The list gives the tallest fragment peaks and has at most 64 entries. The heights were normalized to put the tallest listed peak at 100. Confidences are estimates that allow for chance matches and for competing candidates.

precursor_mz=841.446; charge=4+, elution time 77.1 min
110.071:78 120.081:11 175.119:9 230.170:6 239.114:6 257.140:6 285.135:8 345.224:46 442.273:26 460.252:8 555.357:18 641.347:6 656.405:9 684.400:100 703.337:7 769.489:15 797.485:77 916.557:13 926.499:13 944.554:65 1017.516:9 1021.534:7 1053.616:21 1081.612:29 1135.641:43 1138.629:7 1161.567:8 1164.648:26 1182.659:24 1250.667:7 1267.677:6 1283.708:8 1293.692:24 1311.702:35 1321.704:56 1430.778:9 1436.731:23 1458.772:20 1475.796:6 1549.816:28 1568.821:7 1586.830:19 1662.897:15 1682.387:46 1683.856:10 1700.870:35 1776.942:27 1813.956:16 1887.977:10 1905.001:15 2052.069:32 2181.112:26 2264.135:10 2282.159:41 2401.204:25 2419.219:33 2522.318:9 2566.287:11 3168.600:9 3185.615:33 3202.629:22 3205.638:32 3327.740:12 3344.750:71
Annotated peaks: y1+ +R = 175.119 | y3+ +LG = 345.224 | y4+ +D = 460.252 | y6+ +NE = 703.337 | y7+ +K[+304.2071] = 1135.641 | y8+ +D = 1250.667 | y9+ +A = 1321.704 | y10+ +D = 1436.731 | y11+ +L = 1549.816 | y12+ +L = 1662.897 | y13+ +N = 1776.942 | y14+ +Q = 1905.001 | y15+ +F = 2052.069 | y16+ +E = 2181.112 | y17+ +T = 2282.159 | y18+ +H = 2419.219 | y19+ +F = 2566.287 | b1+ +[+304.2071]-H = 442.273 | b2+ +L = 555.357 | b3+ +E = 684.400 | b4+ +I = 797.485 | b5+ +F = 944.554 | b6+ +H = 1081.612 | b7+ +T = 1182.659 | b8+ +E = 1311.702 | b9+ +F = 1458.772 | b10+ +Q = 1586.830 | b11+ +N = 1700.870 | b12+ +L = 1813.956 | b14++ +LD = 1021.534 | y14-NH3+ = 1887.977 | y17-H2O+ = 2264.135 | y18-H2O+ = 2401.204 | b7-H2O+ = 1164.648 | b8-H2O+ = 1293.692 | b10-H2O+ = 1568.821 | b11-NH3+ = 1683.856 | a3+ = 656.405 | a4+ = 769.489 | a5+ = 916.557 | a6+ = 1053.616 | a8+ = 1283.708 | a9+ = 1430.778 | internal HT = 239.114 | internal FH-CO = 257.140 | internal FH = 285.135 | immonium H = 110.071 | immonium F = 120.081
Plausible peptides:
1) [+304.2071]-HLEIFHTEFQNLLDADK[+304.2071]NEDLGR 0.99
Modified residues: a TMTpro tag on the N-terminus and a TMTpro tag on K17 | Molecular formula: C137[13C]14H234N36[15N]4O46 | Cleavages seen: 20 of 22 | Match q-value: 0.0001 | Source protein: Cullin-1 (Cul1, A0A8I5Y0H0) | Protein positions: 299-321 | Order not fixed by the main ion series: N18-E19, L21-G22

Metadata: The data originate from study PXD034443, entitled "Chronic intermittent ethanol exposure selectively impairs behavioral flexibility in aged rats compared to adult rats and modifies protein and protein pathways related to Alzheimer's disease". The sample comes from Rattus norvegicus. Experimental condition: material: hippocampus; time: aged (70 weeks old at start); tmt mix: ethanol gavage and water gavage rats; fraction: 3. The enzyme used for digestion was trypsin. The data come from Q Exactive HF.